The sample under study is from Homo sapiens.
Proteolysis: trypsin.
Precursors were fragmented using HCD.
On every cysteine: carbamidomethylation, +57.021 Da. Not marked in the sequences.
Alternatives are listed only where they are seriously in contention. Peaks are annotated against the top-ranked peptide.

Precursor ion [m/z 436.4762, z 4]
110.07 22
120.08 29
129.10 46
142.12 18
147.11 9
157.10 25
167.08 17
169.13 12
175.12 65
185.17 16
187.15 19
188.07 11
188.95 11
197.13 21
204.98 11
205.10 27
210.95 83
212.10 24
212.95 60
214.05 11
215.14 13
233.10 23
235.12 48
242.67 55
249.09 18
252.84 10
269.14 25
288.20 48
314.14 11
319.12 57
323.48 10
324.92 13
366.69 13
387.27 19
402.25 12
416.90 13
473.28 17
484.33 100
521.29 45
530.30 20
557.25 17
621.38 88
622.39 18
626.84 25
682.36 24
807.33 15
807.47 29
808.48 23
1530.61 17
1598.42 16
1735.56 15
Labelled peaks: 110.07 = imm H; 175.12 = y1; 187.15 = a2; 197.13 = b2-H2O; 212.10 = internal PN; 215.14 = b2; 235.12 = internal PH; 242.67 = y4 2+; 249.09 = internal TM(ox); 288.20 = y2; 387.27 = y3; 484.33 = y4; 521.29 = y8 2+; 621.38 = y5; 626.84 = y10 2+; 682.36 = y11-H2O 2+; 807.47 = y6
Match: ITM(ox)EPNPHWHPVLR (confidence 99%)
PTMs: oxidation on M3; Chemical formula: C79H119N23O20S; Theoretical neutral mass: 1741.8722 Da; Precursor mass error: +2.0 ppm; Explained intensity: 48%; Cleavages seen: 9 of 13; From protein: Alpha-ketoglutarate-dependent dioxygenase alkB homolog 3 (ALKBH3, Q96Q83); Residues: 146-159; Organism: Homo sapiens; Measured neutral mass: 1741.876 Da